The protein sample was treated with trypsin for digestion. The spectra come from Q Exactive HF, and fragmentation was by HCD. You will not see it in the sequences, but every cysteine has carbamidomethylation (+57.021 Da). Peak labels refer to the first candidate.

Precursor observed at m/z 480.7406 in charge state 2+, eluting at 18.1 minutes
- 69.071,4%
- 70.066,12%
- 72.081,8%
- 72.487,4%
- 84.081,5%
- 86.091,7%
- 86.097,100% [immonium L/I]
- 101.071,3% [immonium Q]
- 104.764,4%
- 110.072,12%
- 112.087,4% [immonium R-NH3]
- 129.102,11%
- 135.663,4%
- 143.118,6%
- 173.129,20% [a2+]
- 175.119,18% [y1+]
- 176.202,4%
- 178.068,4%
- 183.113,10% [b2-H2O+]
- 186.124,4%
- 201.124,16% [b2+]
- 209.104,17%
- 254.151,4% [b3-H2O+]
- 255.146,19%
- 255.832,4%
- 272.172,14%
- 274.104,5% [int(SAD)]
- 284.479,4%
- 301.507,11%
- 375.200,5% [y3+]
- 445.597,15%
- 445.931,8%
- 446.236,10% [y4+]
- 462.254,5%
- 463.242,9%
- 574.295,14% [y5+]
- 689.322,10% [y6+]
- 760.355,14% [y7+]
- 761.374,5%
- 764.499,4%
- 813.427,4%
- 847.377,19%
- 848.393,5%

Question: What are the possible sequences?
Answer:
1. ISADQAAER, probability 0.99